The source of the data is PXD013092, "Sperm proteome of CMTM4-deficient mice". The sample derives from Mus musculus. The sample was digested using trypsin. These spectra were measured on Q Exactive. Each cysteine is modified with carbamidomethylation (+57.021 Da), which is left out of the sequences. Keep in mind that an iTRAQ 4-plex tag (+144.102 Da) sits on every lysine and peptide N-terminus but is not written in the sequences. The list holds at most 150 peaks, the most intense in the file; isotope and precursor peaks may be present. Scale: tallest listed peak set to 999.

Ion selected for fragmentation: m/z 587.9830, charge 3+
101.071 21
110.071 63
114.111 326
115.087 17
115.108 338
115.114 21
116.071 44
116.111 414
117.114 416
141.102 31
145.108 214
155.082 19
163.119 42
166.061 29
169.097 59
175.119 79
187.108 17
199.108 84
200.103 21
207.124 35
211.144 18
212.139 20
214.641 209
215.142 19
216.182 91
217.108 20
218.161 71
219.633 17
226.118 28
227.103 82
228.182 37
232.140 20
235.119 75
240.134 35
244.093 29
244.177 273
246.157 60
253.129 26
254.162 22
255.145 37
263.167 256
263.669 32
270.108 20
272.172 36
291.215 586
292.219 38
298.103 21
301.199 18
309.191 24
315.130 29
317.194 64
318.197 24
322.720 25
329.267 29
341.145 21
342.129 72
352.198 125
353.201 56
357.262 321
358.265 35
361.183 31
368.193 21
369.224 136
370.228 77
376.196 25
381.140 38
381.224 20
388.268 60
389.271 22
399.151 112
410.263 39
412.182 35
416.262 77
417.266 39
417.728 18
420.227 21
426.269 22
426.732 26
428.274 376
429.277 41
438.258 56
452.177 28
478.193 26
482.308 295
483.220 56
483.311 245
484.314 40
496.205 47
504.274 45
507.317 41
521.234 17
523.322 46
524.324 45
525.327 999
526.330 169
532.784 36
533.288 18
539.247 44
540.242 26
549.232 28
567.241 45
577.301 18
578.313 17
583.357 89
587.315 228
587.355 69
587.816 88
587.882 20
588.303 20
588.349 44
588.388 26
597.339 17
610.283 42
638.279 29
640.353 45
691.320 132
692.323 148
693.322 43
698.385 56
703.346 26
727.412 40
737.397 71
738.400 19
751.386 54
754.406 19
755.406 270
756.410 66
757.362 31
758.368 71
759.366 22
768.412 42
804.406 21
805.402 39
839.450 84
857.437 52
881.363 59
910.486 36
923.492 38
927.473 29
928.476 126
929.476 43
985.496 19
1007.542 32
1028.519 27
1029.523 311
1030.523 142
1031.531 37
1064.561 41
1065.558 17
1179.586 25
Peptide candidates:
* VIPEN(+0.98)GPAAQDPHK | 99%
Elemental formula: C72[13C]6H124N20[15N]2O24 | Monoisotopic mass: 1760.9301 Da | Mass error: -1.7 ppm | Share of listed intensity explained: 63% | Cleavages seen: 12 of 13 | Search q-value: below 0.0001 | Residues the ladder does not order: P3-E4
Ion assignments: 101.071 [imm(Q)] | 110.071 [imm(H)] | 114.111 [tag reporter] | 115.108 [tag reporter] | 115.114 [tag reporter] | 116.111 [tag reporter] | 117.114 [tag reporter] | 141.102 [int. PA-CO] | 145.108 [cleaved tag] | 155.082 [int. GP] | 169.097 [int. PA] | 199.108 [int. PE-CO] | 200.103 [int. AQ] | 207.124 [int. PH-CO] | 211.144 [int. IP] | 214.641 [y2^2] | 215.142 [y2^2 isotope] | 216.182 [a1] | 226.118 [int. GPA] | 227.103 [int. PE] | 235.119 [int. PH] | 240.134 [int. PAA] | 244.093 [int. QD] | 244.177 [b1] | 263.167 [y3^2] | 263.669 [y3^2 isotope] | 270.108 [int. N(+0.98)GP] | 291.215 [y1] | 292.219 [y1 isotope] | 315.130 [int. AQD] | 329.267 [a2] | 341.145 [int. QDP] | 342.129 [int. PEN(+0.98)] | 357.262 [b2] | 358.265 [b2 isotope] | 368.193 [int. PAAQ] | 376.196 [y5-NH3^2] | 399.151 [int. PEN(+0.98)G] | 410.263 [y2-H2O] | 412.182 [int. AQDP] | 420.227 [y6^2] | 428.274 [y2] | 429.277 [y2 isotope] | 483.220 [int. PAAQD] | 496.205 [int. PEN(+0.98)GP] | 504.274 [y8^2] | 507.317 [y3-H2O] | 525.327 [y3] | 526.330 [y3 isotope] | 532.784 [y9^2] | 533.288 [y9^2 isotope] | 567.241 [int. PEN(+0.98)GPA] | 583.357 [b4] | 640.353 [y4] | 698.385 [b5] | 703.346 [y12^2] | 727.412 [a6] | 737.397 [b6-H2O] | 738.400 [b6-H2O isotope] | 751.386 [y5-NH3] | 755.406 [b6] | 756.410 [b6 isotope] | 768.412 [y5] | 839.450 [y6] | 910.486 [y7] | 923.492 [b8] | 1007.542 [y8] | 1064.561 [y9] | 1065.558 [y9 isotope] | 1179.586 [y10]